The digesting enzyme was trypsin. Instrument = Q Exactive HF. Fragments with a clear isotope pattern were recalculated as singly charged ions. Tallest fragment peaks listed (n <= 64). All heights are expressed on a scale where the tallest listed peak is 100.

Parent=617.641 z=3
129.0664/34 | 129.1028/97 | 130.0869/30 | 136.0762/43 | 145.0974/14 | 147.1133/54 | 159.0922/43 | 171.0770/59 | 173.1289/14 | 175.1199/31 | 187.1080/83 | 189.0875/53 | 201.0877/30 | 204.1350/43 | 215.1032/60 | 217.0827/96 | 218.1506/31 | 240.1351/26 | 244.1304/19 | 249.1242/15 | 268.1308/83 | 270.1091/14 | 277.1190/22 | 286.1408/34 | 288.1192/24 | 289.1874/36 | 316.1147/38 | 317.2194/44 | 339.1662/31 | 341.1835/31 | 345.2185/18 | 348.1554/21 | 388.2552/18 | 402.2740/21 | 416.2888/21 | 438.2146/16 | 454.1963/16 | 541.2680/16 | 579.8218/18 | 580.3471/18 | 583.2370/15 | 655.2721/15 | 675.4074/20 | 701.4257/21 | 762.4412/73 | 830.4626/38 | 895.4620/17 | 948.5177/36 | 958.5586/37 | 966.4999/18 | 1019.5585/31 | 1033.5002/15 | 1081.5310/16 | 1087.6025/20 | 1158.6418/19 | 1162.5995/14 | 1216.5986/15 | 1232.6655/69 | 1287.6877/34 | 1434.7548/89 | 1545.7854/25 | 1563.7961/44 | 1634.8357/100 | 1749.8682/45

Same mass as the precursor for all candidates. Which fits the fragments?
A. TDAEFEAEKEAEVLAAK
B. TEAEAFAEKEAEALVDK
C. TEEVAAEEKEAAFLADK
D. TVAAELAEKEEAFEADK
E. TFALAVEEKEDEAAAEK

TDAEFEAEKEAEVLAAK, option A. Matched ions (b and y): 18 for A, 2 for B, 2 for C, 2 for D and 3 for E.

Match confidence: confident
Annotated peaks: 147.1133 y1+, 218.1506 y2+, 289.1874 y3+, 145.0974 y3++, 402.2740 y4+, 701.4257 y7+, 830.4626 y8+, 958.5586 y9+, 1087.6025 y10+, 1158.6418 y11+, 579.8218 y11++, 1287.6877 y12+, 1434.7548 y13+, 1563.7961 y14+, 1634.8357 y15+, 1749.8682 y16+, 217.0827 b2+, 288.1192 b3+, 129.1028 y1-H2O+, 130.0869 y1-NH3+, 1545.7854 y14-H2O+, 270.1091 b3-H2O+, 189.0875 a2+, 316.1147 int. DAE, 348.1554 int. AEF